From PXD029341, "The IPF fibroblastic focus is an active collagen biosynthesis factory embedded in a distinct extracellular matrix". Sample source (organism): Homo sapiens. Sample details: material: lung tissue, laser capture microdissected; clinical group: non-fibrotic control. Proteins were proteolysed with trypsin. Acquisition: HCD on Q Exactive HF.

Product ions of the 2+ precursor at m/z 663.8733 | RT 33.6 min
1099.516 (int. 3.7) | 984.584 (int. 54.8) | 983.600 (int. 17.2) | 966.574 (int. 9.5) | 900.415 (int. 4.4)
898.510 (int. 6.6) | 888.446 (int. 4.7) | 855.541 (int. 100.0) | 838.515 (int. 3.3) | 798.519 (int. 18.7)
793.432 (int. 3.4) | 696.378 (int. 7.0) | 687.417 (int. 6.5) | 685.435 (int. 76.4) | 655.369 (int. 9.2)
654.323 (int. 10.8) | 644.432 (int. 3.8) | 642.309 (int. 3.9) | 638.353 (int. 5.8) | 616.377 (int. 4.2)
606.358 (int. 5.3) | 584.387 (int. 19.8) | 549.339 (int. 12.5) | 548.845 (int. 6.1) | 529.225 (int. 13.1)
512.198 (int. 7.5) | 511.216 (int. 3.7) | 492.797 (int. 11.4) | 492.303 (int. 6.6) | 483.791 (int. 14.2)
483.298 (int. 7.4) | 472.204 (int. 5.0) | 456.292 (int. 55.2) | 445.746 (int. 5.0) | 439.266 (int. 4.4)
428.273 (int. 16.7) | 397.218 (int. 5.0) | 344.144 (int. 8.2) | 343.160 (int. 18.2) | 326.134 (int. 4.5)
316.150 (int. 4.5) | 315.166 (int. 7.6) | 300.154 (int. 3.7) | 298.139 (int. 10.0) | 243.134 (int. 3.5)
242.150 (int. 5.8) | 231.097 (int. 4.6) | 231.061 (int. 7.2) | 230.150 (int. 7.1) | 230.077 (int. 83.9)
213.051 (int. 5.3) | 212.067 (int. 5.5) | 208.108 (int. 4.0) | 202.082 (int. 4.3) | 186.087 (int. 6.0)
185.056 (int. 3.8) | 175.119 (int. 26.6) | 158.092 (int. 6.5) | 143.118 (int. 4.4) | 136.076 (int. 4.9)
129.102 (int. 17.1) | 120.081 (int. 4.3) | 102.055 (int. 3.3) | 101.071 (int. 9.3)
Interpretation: SPSALSPTQVAIR, probability 0.85; or something else, probability 0.15
Mods: none
Mass error: +1.3 ppm
Intensity explained: 21%
Measured neutral mass: 1325.732 Da
Order not shown by the fragments: S1-A4, L5-P7, T8-I12
Peak identities: {"175.119": "y1", "687.417": "y6", "984.584": "y9", "492.797": "y9++", "343.160": "b4", "158.092": "y1-NH3", "966.574": "y9-H2O", "483.791": "y9-H2O++", "315.166": "a4", "655.369": "parent-NH3++", "101.071": "immonium Q"}